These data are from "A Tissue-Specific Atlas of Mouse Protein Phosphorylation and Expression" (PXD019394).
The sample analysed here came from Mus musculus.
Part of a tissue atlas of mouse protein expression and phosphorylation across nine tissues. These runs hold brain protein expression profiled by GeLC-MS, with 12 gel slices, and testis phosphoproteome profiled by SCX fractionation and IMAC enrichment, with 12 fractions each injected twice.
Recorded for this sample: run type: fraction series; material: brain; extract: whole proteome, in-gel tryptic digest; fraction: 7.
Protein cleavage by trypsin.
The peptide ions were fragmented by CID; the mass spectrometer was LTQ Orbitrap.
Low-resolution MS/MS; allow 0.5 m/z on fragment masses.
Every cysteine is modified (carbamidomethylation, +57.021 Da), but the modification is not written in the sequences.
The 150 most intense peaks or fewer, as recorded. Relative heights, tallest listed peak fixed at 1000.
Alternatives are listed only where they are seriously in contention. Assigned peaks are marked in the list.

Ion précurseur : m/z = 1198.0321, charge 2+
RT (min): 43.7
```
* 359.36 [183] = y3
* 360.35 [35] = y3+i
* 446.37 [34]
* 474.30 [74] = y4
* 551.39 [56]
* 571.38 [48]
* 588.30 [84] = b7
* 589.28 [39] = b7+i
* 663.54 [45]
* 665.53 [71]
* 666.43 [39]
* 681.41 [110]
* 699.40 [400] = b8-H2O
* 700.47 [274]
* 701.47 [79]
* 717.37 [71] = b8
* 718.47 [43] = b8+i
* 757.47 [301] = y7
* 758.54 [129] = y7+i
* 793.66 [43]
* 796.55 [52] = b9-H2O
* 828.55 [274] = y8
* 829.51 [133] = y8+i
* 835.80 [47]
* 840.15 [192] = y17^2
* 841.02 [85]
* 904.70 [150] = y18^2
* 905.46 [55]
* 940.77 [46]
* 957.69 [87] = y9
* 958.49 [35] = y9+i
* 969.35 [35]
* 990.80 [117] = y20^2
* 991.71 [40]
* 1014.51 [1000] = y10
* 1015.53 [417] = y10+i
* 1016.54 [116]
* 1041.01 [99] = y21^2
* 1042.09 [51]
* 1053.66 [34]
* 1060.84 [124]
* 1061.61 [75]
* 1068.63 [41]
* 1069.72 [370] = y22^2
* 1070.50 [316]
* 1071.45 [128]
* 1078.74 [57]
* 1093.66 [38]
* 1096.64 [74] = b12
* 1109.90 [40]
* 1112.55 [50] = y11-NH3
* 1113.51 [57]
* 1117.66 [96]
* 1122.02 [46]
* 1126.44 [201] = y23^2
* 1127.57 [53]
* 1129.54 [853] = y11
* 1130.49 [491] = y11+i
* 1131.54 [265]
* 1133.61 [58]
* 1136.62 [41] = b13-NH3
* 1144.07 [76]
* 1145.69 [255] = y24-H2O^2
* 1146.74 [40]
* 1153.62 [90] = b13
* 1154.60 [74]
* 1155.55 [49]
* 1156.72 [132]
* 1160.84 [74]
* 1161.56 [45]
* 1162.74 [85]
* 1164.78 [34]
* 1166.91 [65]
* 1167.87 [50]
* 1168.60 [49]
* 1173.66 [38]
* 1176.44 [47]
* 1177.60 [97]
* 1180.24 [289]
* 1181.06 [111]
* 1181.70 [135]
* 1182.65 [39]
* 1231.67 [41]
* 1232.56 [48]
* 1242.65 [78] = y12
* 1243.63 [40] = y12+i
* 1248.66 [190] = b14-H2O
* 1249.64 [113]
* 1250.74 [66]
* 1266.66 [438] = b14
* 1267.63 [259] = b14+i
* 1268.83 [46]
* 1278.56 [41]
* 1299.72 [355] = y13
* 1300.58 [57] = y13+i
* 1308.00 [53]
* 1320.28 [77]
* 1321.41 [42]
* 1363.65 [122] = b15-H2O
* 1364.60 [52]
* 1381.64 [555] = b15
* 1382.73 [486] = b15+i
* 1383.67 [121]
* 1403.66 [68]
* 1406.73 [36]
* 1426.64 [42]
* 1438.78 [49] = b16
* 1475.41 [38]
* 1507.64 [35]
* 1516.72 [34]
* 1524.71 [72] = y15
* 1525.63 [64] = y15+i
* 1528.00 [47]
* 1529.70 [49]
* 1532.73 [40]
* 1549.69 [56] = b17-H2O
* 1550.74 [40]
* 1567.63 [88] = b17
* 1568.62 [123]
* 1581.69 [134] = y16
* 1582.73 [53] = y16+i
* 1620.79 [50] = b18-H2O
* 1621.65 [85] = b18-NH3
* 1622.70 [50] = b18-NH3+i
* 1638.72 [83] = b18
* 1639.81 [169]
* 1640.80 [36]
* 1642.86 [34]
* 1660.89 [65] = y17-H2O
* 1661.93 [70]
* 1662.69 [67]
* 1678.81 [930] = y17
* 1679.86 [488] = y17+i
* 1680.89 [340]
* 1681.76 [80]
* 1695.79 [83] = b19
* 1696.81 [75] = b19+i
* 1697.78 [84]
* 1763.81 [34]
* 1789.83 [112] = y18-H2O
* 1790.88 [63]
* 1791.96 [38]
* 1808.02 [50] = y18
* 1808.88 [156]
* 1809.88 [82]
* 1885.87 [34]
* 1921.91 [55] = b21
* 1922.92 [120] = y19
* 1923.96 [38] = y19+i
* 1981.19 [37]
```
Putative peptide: SGIGTGDEPGPQGLN(+0.98)GEAGPEDPSR
Match probability: 0.99
Modified residues: deamidation on N15; Chemical formula: C97H151N29O42; Calculated monoisotopic mass: 2394.0571 Da; Error: -3.1 ppm; Matched intensity: 63%; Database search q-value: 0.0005; From protein: Protein phosphatase 1G (Ppm1g, Q61074); Residues: 173-197; Taxon: Mus musculus; Neutral mass: 2394.050 Da; Residues whose order the peaks leave open: S1-G2, P11-Q12, P20-E21, P23-R25